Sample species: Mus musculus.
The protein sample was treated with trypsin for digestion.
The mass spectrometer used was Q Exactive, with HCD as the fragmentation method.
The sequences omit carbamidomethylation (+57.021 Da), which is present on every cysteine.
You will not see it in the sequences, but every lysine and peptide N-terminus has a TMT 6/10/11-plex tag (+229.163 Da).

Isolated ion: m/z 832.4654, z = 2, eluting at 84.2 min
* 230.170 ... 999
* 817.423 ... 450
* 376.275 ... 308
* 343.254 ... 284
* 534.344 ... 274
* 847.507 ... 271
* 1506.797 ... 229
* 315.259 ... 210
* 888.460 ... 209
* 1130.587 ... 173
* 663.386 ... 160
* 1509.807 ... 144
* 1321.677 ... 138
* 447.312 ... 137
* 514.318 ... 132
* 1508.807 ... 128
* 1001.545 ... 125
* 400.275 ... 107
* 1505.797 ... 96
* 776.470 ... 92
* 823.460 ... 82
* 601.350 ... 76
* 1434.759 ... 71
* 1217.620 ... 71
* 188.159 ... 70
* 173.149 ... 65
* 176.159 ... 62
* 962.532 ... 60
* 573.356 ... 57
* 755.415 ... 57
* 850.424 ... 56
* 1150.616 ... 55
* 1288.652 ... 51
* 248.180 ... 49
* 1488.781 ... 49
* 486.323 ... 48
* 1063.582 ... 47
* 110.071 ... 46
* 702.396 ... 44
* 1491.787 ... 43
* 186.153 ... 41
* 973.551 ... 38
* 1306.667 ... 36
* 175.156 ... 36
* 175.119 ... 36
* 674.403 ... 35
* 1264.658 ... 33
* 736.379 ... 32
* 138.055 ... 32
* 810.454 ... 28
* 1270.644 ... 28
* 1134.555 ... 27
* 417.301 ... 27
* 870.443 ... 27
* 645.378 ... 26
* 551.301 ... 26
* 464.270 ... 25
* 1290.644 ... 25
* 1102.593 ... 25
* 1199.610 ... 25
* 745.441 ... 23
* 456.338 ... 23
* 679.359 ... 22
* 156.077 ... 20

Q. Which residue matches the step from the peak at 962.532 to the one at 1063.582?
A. The gap comes to 101.050. The residue that fits is threonine (T), residue mass 101.048.

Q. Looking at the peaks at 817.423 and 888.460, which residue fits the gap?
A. The residue mass of alanine (A) is 71.037, which matches the gap of 71.037.

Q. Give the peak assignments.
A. y1 +K = 376.275, y2 +A = 447.312, y3 +S = 534.344, y4 +E = 663.386, y5 +L = 776.470, y6 +A = 847.507, y7 +D = 962.532, y8 +T = 1063.582, y9 +S = 1150.616, y10 +N = 1264.658, y11 +G = 1321.677, b1 +L = 343.254, b2 +G = 400.275, b3 +N = 514.318, b4 +S = 601.350, b5 +T = 702.396, b6 +D = 817.423, b7 +A = 888.460, b8 +L = 1001.545, b9 +E = 1130.587, b10 +S = 1217.620, b11 +A = 1288.652, y4-H2O = 645.378, b7-H2O = 870.443, b10-H2O = 1199.610, b11-H2O = 1270.644, a1 = 315.259, a3 = 486.323, a4 = 573.356, a5 = 674.403, a8 = 973.551, a9 = 1102.593, prec-H2O^2 = 823.460, intact tag = 230.170

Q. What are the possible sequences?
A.
- LGNSTDALESAK	99%